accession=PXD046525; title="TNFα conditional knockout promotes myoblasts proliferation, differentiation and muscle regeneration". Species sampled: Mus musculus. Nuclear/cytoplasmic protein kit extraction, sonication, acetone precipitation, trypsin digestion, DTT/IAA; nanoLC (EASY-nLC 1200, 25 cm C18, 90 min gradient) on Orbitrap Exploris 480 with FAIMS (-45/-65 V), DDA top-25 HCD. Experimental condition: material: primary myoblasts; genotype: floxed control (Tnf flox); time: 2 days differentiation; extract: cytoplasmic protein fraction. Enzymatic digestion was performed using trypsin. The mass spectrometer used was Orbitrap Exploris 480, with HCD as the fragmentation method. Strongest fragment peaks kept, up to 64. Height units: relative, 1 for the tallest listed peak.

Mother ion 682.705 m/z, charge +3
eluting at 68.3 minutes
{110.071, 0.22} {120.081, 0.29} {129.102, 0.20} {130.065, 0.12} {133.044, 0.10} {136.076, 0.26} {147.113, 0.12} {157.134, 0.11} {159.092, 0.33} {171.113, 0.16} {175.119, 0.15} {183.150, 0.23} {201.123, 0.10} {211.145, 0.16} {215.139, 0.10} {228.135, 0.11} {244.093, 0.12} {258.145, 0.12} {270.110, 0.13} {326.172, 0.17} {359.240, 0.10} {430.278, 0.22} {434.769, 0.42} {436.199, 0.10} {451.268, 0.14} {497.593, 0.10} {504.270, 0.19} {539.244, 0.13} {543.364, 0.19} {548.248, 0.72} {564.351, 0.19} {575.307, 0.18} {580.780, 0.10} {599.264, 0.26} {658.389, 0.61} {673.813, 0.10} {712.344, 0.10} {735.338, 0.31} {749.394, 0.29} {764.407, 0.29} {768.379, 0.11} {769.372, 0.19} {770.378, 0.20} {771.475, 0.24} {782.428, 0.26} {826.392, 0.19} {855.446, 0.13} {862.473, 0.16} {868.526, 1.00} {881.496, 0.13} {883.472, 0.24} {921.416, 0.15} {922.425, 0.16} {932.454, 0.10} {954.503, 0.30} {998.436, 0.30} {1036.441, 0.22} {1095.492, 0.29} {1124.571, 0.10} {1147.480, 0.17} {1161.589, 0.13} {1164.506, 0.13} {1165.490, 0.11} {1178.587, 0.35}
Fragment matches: {"175.119": "y1 +R", "359.240": "y3 +AL", "430.278": "y4 +A", "543.364": "y5 +L", "658.389": "y6 +D", "771.475": "y7 +I", "868.526": "y8 +P", "434.769": "y8++", "171.113": "b2 +VA", "749.394": "b7", "862.473": "b8 +L", "1178.587": "b11 +NSD", "326.172": "internal DPI", "110.071": "H immonium"}
Proposed peptide: VAEIHQALNSDPIDLAALR [firm]
Chemical formula: C89H148N26O29
Calculated mass: 2045.0906 Da
Intensity explained: 32%
Backbone bonds with an ion: 10 of 18
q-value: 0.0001
Protein: TBC1 domain family member 20 (Tbc1d20, Q9D9I4)
Protein positions: 32-50
Observed mass: 2045.093 Da
Likely also present: LTHVISMVQDWC(cam)ALDEK/3 at m/z 682.33, with y1 147.113, b2 215.139, b4 451.268, y4 504.270, b5 564.351, y5 575.307, y6 735.338, b7 782.428, b8 881.496, y7 921.416, y8 1036.441, b10 1124.571, y9 1164.506